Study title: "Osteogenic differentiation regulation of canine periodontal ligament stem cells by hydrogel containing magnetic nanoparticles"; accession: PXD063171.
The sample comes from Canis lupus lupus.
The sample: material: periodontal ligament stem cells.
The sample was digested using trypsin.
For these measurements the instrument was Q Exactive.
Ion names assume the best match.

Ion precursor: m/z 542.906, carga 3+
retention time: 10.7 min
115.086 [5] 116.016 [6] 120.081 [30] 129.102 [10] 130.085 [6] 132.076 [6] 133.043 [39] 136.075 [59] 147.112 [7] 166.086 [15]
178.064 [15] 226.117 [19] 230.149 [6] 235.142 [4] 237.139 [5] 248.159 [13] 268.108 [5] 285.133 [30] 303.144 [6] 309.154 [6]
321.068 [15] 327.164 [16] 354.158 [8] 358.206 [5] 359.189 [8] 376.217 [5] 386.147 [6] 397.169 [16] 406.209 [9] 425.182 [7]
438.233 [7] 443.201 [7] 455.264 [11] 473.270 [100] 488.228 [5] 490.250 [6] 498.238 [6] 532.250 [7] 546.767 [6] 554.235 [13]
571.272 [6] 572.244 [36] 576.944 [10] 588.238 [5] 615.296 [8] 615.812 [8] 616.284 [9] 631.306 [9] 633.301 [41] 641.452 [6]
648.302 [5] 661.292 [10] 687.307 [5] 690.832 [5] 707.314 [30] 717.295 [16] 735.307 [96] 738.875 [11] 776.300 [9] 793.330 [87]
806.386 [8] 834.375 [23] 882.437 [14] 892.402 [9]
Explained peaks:
* 147.112 = y1+ +K
* 248.159 = y2+ +T
* 376.217 = y3+ +Q
* 473.270 = y4+ +P
* 237.139 = y4++
* 633.301 = y5+ +C(+57.02)
* 793.330 = y6+ +C(+57.02)
* 397.169 = y6++
* 892.402 = y7+ +V
* 285.133 = b2+ +FH
* 443.201 = b4+ +GT
* 572.244 = b5+ +E
* 735.307 = b6+ +Y
* 834.375 = b7+ +V
* 129.102 = y1-H2O+
* 130.085 = y1-NH3+
* 230.149 = y2-H2O+
* 358.206 = y3-H2O+
* 359.189 = y3-NH3+
* 455.264 = y4-H2O+
* 776.300 = y6-NH3+
* 554.235 = b5-H2O+
* 717.295 = b6-H2O+
* 707.314 = a6+
* 226.117 = internal PQ
* 309.154 = internal PQT-H2O
* 321.068 = internal C(+57.02)C(+57.02)
* 327.164 = internal PQT
* 386.147 = internal C(+57.02)PQ
* 120.081 = Imm-F
* 133.043 = Imm-C(cam)
* 136.075 = Imm-Y
Peptide candidates:
1. FHGTEYVC(+57.02)C(+57.02)PQTK (confident, 99%)
Modified residues: carbamidomethylation on C8 and carbamidomethylation on C9; Matched intensity: 76%; Bond coverage: 10 of 12; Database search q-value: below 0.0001; Protein match: Amyloid beta precursor like protein 2 (APLP2, A0A8C0M5I6); Taxon: Canis lupus; Order taken from the database: F1-H2, G3-T4